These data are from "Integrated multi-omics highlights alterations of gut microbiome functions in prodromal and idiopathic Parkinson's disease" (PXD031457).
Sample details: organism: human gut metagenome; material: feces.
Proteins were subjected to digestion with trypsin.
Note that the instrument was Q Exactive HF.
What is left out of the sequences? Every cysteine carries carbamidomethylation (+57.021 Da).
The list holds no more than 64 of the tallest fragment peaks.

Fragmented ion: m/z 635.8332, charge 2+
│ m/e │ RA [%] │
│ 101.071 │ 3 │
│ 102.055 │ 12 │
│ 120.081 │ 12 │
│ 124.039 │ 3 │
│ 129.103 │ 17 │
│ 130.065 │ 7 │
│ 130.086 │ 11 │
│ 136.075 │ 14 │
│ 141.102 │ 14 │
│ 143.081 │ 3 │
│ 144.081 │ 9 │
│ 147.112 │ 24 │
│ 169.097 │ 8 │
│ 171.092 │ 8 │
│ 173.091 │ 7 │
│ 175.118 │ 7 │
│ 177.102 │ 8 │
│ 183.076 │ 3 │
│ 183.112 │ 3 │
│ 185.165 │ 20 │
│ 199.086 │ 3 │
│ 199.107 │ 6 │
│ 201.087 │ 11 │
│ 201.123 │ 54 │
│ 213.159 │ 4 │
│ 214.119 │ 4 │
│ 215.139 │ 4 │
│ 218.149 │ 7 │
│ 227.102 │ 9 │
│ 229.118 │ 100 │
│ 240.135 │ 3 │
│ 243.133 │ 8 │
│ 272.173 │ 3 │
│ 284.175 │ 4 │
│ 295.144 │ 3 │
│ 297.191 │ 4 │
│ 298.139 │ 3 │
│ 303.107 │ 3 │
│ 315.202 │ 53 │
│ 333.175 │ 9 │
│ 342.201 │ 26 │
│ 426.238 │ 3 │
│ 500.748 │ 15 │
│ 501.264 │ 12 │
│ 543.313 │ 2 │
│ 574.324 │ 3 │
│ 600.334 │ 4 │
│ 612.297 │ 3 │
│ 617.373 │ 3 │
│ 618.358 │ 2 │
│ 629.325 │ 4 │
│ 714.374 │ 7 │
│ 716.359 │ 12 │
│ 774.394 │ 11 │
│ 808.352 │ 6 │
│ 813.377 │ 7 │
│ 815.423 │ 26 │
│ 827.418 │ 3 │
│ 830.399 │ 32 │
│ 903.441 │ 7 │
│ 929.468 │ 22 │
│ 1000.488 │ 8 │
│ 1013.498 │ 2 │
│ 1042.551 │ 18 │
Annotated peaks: 147.112 y_1 +K, 218.149 y_2 +A, 315.202 y_3 +P, 501.264 y_5 +GE, 629.325 y_6 +Q, 716.359 y_7 +S, 830.399 y_8 +N, 929.468 y_9 +V, 1042.551 y_10 +L, 229.118 b_2 +VE, 342.201 b_3 +L, 827.418 b_8, 129.103 y_1-H2O, 130.086 y_1-NH3, 297.191 y_3-H2O, 426.238 y_4-H2O, 612.297 y_6-NH3, 813.377 y_8-NH3, 201.123 a_2, 141.102 int PA-CO, 169.097 int PA, 185.165 int LV-CO, 199.107 int EP-CO, 213.159 int LV, 214.119 int VN, 215.139 int EL-CO, 227.102 int EP, 243.133 int EL, 298.139 int EPA, 101.071 imm. Q, 102.055 imm. E
First choice: VELVNSQGEPAK
Certainty: very high, 99%
Mods: none
Explained intensity: 70%
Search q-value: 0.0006
Order not shown by the fragments: V1-E2